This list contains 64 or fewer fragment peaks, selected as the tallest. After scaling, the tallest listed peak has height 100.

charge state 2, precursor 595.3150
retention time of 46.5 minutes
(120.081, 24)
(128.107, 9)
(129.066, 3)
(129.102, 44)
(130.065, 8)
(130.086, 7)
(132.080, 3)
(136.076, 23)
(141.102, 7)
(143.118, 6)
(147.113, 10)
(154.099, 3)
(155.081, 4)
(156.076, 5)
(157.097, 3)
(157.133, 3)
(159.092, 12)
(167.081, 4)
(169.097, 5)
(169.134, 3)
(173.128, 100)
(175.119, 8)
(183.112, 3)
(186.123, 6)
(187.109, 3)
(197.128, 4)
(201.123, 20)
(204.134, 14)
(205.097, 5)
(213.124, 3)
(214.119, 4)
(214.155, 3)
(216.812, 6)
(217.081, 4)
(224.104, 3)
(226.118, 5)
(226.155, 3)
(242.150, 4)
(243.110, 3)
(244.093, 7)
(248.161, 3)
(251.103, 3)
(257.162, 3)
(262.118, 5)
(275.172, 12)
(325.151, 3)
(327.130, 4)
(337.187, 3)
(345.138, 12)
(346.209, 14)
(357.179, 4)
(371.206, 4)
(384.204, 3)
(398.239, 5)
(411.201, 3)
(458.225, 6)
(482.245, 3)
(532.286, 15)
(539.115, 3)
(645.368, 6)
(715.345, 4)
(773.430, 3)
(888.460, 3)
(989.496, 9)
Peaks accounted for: 147.113 = y1 +K; 204.134 = y2 +G; 275.172 = y3 +A; 346.209 = y4 +A; 532.286 = y5 +W; 645.368 = y6 +L; 773.430 = y7 +Q; 888.460 = y8 +D; 989.496 = y9 +T; 201.123 = b2 +TV; 129.102 = y1-18; 130.086 = y1-17; 186.123 = y2-18; 187.109 = y2-17; 257.162 = y3-18; 183.112 = b2-18; 173.128 = a2; 129.066 = internal AG; 214.155 = internal QL-28; 217.081 = internal TD; 242.150 = internal QL; 244.093 = internal DQ; 327.130 = internal TDQ-18; 345.138 = internal TDQ; 357.179 = internal DQL; 371.206 = internal LWA; 458.225 = internal TDQL; 159.092 = imm(W)
Peptide candidates: {"TVTDQLWAAGK": "confident, 99%"}
Monoisotopic mass: 1188.6139 Da
Mass error: +1.3 ppm
Matched intensity: 64%
Backbone bonds with an ion: 9 of 10
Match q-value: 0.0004
Residues the ladder does not order: T1-V2

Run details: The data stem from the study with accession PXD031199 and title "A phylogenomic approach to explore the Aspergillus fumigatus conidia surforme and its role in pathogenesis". Sample details: material: conidial surface peptides (trypsin shaving); medium: potato dextrose agar. The digestion used trypsin. The measurements were made on Q Exactive HF.